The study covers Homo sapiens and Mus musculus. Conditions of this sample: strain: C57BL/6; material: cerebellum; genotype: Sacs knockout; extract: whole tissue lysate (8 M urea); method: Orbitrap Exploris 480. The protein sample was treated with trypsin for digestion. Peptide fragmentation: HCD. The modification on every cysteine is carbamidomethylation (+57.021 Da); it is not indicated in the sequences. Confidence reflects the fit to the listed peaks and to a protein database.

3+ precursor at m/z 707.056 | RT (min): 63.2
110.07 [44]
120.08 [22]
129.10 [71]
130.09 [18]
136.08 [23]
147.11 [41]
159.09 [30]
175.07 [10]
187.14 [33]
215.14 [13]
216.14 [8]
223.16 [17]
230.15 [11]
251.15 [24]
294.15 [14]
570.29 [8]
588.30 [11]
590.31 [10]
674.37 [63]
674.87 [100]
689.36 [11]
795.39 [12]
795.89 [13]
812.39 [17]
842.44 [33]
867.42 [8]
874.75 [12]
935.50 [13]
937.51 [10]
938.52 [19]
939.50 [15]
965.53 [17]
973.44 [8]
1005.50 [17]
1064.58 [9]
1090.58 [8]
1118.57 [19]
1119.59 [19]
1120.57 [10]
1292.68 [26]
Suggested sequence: HLFLTSKPMVYLVNLSEK
Assignment confidence: highly likely, 90%
PTMs: none
Formula: C99H159N23O26S
Precursor neutral mass: 2118.146 Da
Residues the ladder does not order: H1-L2, F3-K7, P8-M9, Y11-V13, N14-E17
Fragment matches: imm(H) (110.07), imm(F) (120.08), y1-H2O (129.10), y1-NH3 (130.09), imm(Y) (136.08), y1 (147.11), a2 (223.16), b2 (251.15), y5 (590.31), y8 (965.53), y9 (1064.58), y11 (1292.68)